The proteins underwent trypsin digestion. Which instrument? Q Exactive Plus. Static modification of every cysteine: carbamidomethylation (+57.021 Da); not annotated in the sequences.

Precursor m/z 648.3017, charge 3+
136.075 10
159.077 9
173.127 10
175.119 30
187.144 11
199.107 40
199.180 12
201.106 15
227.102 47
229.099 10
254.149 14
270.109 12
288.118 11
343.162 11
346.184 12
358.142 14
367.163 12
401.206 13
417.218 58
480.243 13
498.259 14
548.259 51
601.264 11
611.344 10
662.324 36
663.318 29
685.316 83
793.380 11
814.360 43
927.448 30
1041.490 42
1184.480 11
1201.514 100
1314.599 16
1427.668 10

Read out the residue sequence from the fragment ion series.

For the precursor at m/z 648.3017 in charge state 3+, the neutral mass is 1941.883 Da.

The y ladder begins at 19.018 (water plus a proton) and is read from the C-terminus:
y1 175.119: +156.101 = R
y3 346.184: +171.065 = a mass that would fit G + N
y4 417.218: +71.034 = A
y5 548.259: +131.041 = M
y6 685.316: +137.057 = H
y7 814.360: +129.044 = E
y8 927.448: +113.088 = L/I
y9 1041.490: +114.042 = N
y10 1201.514: +160.024 = C(+57.02)
y11 1314.599: +113.085 = L/I
y12 1427.668: +113.069 = L/I
End of the y ladder to MH+: 515.22 = a gap that this step does not resolve

The b ladder begins at 1.007 (a proton) and is read from the N-terminus:
b2 229.099: +228.092 = a mass that would fit D + L/I, or E + V, or M + P, or N + N
b3 358.142: +129.043 = E

Across the two ladders, b 358.142 to the complement of y 1427.668: 158.09 = a mass that would fit A + S, or G + T

Sequence with mass gaps: {228.092}E{158.09}LLCNLEHMA{171.065}R. Each L may be isoleucine.

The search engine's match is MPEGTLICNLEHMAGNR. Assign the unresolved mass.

Gap 228.092 -> MP (228.093)
Gap 158.09 -> GT (158.069)
Gap 171.065 -> GN (171.064)
Its calculated mass is 1941.886 Da, and the precursor gives 1941.883.

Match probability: 99%
Explained peaks:
1201.514	y10
685.316	y6
417.218	y4
548.259	y5
227.102	int. PE
814.360	y7
1041.490	y9
199.107	int. PE-CO
927.448	y8
175.119	y1
1314.599	y11
201.106	a2
358.142	b3
270.109	int. EGT-H2O
346.184	y3
288.118	int. EGT
601.264	y10(2+)
343.162	y6(2+)
793.380	y14(2+)
1184.480	y10-NH3
229.099	b2
1427.668	y12
159.077	int. GT